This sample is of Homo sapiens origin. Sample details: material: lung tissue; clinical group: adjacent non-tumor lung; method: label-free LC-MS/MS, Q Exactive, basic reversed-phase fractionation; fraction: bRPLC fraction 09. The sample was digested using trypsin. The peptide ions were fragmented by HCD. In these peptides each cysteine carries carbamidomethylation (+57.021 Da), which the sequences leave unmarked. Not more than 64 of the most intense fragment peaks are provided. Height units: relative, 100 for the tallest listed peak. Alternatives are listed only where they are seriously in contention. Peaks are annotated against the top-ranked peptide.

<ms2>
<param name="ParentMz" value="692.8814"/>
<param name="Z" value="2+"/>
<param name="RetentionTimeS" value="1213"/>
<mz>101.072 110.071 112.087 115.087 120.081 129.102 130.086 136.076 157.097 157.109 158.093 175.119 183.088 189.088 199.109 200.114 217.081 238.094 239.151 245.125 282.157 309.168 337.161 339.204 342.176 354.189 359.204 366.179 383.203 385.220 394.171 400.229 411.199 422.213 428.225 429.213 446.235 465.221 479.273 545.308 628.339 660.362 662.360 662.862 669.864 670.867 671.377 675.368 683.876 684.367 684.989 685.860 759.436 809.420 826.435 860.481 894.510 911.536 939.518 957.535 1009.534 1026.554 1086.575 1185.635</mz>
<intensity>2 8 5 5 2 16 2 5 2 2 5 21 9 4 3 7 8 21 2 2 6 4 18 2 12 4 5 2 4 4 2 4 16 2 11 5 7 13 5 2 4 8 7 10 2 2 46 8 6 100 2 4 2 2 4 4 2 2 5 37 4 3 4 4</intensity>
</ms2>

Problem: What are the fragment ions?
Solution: y1 +R (175.12); y3 +PS (359.20); y4 +S (446.24); y6 +TI (660.36); y7 +V (759.44); y8 +T (860.48); y9 +P (957.54); y9 2+ (479.27); y10 +E (1086.58); y11 +V (1185.64); b1 +[Carbamyl]-R (200.11); b3 +VE (428.23); b7 (826.44); b8 +I (939.52); b9 +S (1026.55); y1-H2O (157.11); y1-NH3 (158.09); y2-NH3 (245.13); y3-NH3 (342.18); y4-NH3 (429.21); b2-NH3 (282.16); b3-NH3 (411.20); b6-H2O 2+ (354.19); b7-NH3 (809.42); b9-NH3 (1009.53); a3 (400.23); p-H2O 2+ (683.88); p-NH3 2+ (684.37); int. PT (199.11); imm R-NH3 (112.09)

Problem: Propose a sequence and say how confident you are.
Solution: [Carbamyl]-RVEPTVTISPSR
Probability correct: 99%

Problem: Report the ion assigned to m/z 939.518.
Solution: You are looking at b8 at m/z 939.518, which corresponds to the first 8 residues (RVEPTVTI), charge 1+.